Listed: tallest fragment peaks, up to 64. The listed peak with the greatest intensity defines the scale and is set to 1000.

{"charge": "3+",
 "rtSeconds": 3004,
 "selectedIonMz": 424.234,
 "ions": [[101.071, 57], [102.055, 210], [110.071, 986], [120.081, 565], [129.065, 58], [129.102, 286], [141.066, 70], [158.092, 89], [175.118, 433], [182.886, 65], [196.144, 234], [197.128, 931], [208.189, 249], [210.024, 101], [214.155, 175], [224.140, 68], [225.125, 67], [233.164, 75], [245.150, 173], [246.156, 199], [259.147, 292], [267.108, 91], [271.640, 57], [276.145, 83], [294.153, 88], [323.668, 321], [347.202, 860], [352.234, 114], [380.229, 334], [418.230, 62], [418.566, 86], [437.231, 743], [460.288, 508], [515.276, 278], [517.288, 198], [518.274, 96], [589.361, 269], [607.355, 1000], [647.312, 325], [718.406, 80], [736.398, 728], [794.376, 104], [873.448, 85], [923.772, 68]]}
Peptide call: QLGVHEFLTAR, probability 0.99
Modifications: none
Molecular formula: C57H91N17O16
Cleavages seen: 8 of 10
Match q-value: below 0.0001
From protein: Uncharacterized protein (RAM_16120, A0A9R0NW22)
Organism: Amycolatopsis mediterranei
Measured neutral mass: 1269.680 Da
Residues the ladder does not order: Q1-L2, G3-V4
Matched peaks:
- a(1), 101.071
- immonium E, 102.055
- immonium H, 110.071
- immonium F, 120.081
- y(1)-NH3, 158.092
- y(1), 175.118
- a(2), 214.155
- b(2)-H2O, 224.140
- b(2)-NH3, 225.125
- y(2), 246.156
- b(5)-H2O++, 259.147
- internal HE, 267.108
- internal GVH, 294.153
- b(6)-H2O++, 323.668
- y(3), 347.202
- b(4)-H2O, 380.229
- p-H2O+++, 418.230
- p-H2O+++ M+1, 418.566
- y(7)++, 437.231
- y(4), 460.288
- y(9)++, 515.276
- b(5)-H2O, 517.288
- b(5)-NH3, 518.274
- y(5), 607.355
- b(6)-NH3, 647.312
- y(6), 736.398
- b(7)-NH3, 794.376
- y(7), 873.448

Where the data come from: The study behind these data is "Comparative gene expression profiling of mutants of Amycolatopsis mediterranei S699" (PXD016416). Species of origin: Amycolatopsis mediterranei S699. Proteome profiling compares wild type Amycolatopsis mediterranei S699 with the mutant DCO#34, which produces 24-desmethylrifamycin B, at 42 h and 96 h of growth to study how rifamycin and its analog are made. A strain that does not produce the analog serves as negative control. Digestion enzyme: trypsin. MS instrument: Q Exactive.